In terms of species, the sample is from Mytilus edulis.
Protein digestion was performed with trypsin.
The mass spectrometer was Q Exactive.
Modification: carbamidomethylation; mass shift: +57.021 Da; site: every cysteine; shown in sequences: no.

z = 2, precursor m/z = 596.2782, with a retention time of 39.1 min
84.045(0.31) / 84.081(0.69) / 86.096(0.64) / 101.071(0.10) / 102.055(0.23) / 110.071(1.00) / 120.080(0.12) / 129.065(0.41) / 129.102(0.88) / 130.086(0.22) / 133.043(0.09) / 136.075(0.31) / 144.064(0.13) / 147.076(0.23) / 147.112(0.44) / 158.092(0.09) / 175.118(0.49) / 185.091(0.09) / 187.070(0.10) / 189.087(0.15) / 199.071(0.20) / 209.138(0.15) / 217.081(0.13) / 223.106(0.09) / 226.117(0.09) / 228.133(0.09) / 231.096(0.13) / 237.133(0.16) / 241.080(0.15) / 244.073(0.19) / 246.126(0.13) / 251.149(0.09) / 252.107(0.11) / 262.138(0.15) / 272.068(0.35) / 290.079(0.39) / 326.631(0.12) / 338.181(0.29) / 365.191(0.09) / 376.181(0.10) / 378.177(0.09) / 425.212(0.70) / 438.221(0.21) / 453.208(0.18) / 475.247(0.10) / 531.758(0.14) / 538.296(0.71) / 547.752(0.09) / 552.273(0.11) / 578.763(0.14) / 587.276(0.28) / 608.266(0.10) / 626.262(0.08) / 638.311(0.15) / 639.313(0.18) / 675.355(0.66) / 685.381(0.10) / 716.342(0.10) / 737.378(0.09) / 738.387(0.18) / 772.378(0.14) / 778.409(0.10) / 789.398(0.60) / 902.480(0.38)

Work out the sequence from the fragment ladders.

For precursor m/z 596.2782 and charge 2+: neutral mass 1190.542 Da.

From the C-terminus, the y series, with water plus one proton (19.018) as its origin:
y1 175.118: +156.100 = R
y2 338.181: +163.063 = Y
y3 425.212: +87.031 = S
y4 538.296: +113.084 = L/I
y5 675.355: +137.059 = H
y6 789.398: +114.043 = N
y7 902.480: +113.082 = L/I
Beyond the last y ion, up to the whole peptide (MH+): 289.07 = a gap that may be C(+57.02) + E (this step gives no order)

From these steps alone: [gap 289.07]LNHLSYR. Leu and Ile weigh the same, so both are written L.

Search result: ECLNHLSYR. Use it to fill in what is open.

289.07 = EC(cam) (calculated 289.073)
Its calculated mass is 1190.550 Da, and the precursor gives 1190.542.

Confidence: highly likely, 90%
Fragment assignments: y1 at 175.118, y2 at 338.181, y3 at 425.212, y4 at 538.296, y5 at 675.355, y6 at 789.398, y7 at 902.480, y8++ at 531.758, b2 at 290.079, y1-NH3 at 158.092, y6-NH3 at 772.378, b2-H2O at 272.068, a1 at 102.055, precursor-H2O++ at 587.276, int. LN at 228.133, int. HL at 251.149, int. NH at 252.107, int. LNH at 365.191, imm E-H2O at 84.045, imm L/I at 86.096, imm H at 110.071, imm C(cam) at 133.043, imm Y at 136.075
Further peaks fit a co-eluting peptide: DTVHVYVNDK, charge 2, m/z 595.30; its peaks: y1 at 147.112, b2 at 217.081, y2 at 262.138, y3 at 376.181, b4 at 453.208, y4 at 475.247, b5 at 552.273, y5 at 638.311, y6 at 737.378